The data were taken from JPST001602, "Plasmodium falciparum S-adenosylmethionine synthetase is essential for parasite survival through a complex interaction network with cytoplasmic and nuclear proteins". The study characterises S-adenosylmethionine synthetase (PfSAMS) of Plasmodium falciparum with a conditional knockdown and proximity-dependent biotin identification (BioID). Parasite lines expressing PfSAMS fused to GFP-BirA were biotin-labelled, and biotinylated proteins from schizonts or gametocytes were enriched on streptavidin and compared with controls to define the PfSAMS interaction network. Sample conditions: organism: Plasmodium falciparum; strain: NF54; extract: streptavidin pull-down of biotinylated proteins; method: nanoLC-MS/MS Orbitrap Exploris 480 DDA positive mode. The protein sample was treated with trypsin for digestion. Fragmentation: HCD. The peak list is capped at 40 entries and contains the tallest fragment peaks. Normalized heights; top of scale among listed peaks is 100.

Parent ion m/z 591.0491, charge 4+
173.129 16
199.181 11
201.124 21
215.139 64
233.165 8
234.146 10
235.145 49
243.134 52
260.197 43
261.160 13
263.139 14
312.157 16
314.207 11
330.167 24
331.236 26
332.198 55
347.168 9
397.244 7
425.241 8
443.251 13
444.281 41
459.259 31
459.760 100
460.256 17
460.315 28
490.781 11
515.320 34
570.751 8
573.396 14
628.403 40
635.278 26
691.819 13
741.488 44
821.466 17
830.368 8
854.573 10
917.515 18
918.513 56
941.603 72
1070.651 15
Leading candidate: IEC(+57.02)DDKIHEEIYNEISLLK
Confidence: highly likely
Formula: C103H165N25O36S
Calculated monoisotopic mass: 2360.1570 Da
Mass error: +4.4 ppm
Share of listed intensity explained: 30%
Cleavages seen: 8 of 18
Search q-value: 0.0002
Measured neutral mass: 2360.167 Da
Order not fixed by the main ion series: I1-E2, C3-E9, Y12-N13, S16-L17, L18-K19
Peaks accounted for: a2 at 215.139; b2 at 243.134; y2 at 260.197; EIS-H2O internal at 312.157; ISL internal at 314.207; EIS internal at 330.167; EISL internal at 443.251; y4 at 460.315; b9 2+ at 570.751; y5 at 573.396; b10 2+ at 635.278; b11 2+ at 691.819; b13 2+ at 830.368